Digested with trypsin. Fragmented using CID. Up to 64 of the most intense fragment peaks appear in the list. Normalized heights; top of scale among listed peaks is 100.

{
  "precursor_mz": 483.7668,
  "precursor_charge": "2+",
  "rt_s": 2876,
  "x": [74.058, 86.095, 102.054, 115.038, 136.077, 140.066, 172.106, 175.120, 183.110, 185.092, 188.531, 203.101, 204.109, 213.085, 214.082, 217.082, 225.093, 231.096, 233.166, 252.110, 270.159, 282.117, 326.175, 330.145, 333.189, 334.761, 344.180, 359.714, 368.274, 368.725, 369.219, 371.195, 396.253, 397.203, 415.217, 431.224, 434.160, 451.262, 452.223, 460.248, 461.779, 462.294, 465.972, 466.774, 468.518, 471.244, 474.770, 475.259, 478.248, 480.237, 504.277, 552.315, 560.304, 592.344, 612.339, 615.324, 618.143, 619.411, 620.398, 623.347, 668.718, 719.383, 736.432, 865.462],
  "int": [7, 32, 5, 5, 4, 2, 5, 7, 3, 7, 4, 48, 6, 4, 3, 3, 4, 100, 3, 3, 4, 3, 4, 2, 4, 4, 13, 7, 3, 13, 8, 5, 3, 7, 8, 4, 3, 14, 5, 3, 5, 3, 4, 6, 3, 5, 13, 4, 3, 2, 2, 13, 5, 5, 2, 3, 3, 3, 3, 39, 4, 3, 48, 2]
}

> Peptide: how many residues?
Residue count: 8.

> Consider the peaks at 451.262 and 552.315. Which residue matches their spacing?
Observed difference: 101.053. Matching residue: threonine (T). Residue mass: 101.048.

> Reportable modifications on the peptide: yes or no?
Negative.

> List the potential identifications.
TEIATYLR (99%)

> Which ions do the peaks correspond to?
b2 231.096
a2 203.101
y6 736.432
y5 623.347
Imm-L/I 86.095
y3 451.262
b3 344.180
y6(2+) 368.725
y4 552.315
b4 415.217
y6-18(2+) 359.714
b4-18 397.203
y1 175.120
Imm-E 102.054
b3-18 326.175
precursor-17(2+) 475.259
Imm-Y 136.077
b2-18 213.085
y7 865.462

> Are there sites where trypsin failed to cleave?
The peptide contains none.

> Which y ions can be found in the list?
y1, y3, y4, y5, y6 and y7.